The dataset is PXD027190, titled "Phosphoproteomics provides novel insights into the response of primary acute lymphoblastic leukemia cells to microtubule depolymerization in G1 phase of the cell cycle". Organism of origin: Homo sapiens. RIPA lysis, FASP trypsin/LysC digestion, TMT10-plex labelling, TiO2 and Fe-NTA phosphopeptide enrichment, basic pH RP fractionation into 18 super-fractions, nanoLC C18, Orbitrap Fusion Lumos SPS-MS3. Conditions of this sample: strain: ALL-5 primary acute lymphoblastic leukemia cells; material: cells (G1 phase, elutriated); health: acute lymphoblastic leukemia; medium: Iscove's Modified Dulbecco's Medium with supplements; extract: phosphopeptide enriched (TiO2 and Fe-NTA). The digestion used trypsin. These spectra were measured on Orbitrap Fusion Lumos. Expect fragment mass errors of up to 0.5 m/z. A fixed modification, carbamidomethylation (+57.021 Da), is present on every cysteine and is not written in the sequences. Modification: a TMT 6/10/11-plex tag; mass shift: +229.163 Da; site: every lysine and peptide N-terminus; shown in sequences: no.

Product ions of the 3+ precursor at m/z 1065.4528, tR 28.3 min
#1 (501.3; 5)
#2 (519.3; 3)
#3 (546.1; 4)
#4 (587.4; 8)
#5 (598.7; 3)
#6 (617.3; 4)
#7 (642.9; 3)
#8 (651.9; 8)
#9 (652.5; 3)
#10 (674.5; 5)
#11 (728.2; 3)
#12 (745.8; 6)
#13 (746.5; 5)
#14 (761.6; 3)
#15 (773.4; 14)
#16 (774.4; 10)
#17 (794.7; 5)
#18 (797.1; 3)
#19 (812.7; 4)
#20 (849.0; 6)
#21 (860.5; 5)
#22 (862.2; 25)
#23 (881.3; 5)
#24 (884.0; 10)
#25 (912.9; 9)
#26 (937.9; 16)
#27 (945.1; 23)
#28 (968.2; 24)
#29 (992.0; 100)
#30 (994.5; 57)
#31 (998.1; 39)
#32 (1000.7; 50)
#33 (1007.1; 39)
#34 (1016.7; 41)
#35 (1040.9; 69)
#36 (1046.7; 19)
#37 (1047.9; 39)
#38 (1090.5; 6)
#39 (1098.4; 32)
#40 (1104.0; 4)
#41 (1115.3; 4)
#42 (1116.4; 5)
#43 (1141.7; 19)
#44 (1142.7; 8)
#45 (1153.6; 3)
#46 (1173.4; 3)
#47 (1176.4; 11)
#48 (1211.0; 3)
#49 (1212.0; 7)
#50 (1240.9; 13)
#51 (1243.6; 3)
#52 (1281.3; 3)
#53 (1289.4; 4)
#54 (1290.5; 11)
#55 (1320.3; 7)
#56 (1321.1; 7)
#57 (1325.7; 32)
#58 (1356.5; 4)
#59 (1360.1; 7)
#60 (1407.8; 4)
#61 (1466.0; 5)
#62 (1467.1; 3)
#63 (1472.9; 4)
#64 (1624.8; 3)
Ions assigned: 546.1 y5, 617.3 y6 +A, 912.9 y8 +S[+79.9663]E, 1115.3 y10 +DS, 937.9 y15^2, 1325.7 y22^2, 674.5 b4, 773.4 b5 +V, 860.5 b6 +S, 1090.5 b8 +ET, 1407.8 b11 +TES, 812.7 b13^2 +TD, 862.2 b14^2 +V, 1040.9 b15^2 +K, 1098.4 b16^2 +D, 1141.7 b17^2 +S, 1466.0 b22^2, 519.3 y6-H3PO4, 728.2 y7-H2O, 1176.4 b18-H3PO4^2, 1240.9 b19-H3PO4^2
Candidates, best first:
- DLSEVSETTESTDVKDSS[+79.9663]EAS[+79.9663]DSAS (prob. 25%)
- DLSEVSETTESTDVKDSS[+79.9663]EASDSAS[+79.9663] (prob. 20%)
- DLSEVSETTESTDVKDSS[+79.9663]EASDS[+79.9663]AS (prob. 20%)
- DLSEVSETTESTDVKDS[+79.9663]SEAS[+79.9663]DSAS (prob. 5%)
Too few site-determining ions to place the modification firmly.